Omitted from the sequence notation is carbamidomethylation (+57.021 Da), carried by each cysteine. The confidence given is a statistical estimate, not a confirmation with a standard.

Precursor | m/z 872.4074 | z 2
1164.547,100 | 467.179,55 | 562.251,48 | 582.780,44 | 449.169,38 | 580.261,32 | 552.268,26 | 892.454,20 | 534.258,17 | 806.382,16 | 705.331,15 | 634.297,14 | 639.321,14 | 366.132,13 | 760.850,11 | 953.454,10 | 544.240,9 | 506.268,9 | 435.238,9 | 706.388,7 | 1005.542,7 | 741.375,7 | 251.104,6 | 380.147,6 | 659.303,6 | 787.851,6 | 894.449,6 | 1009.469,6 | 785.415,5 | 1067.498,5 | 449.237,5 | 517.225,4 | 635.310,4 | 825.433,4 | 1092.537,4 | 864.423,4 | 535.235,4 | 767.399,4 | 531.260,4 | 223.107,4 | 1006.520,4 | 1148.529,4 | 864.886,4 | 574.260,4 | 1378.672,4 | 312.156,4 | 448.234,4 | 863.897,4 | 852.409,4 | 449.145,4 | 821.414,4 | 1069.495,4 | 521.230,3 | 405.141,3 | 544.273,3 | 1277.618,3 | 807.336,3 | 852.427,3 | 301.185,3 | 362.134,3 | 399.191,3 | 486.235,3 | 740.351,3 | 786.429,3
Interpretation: SYDTLPNFTAADCLR
ID confidence: 0.99
PTMs: only the fixed ones
Elemental formula: C75H114N20O26S
Error: +3.9 ppm
Matched intensity: 71%
Bonds covered: 10 of 14
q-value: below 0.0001
Peak labels: 223.107 a2, 251.104 b2, 362.134 int. YDT-H2O, 366.132 b3, 380.147 int. YDT, 448.234 y3, 449.169 b4-H2O, 467.179 b4, 531.260 int. PNFTA, 534.258 y9++, 552.268 a5, 562.251 b5-H2O, 574.260 y10-NH3++, 580.261 b5, 582.780 y10++, 634.297 y5, 639.321 y11++, 659.303 b6-H2O, 705.331 y6, 806.382 y7, 863.897 p-NH3++, 953.454 y8, 1067.498 y9, 1164.547 y10, 1277.618 y11, 1378.672 y12
Likely co-fragmented peptide: VYFNSQIADSIAPYR (2+), giving 435.238 y3, 706.388 y6, 821.414 y7, 852.427 b7, 892.454 y8, 1005.542 y9

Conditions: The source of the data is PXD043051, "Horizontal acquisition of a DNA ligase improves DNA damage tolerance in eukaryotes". Source organism: Adineta vaga. The sample: material: whole animal soluble protein extract. The peptides come from proteins digested with trypsin. MS/MS acquired on timsTOF Pro.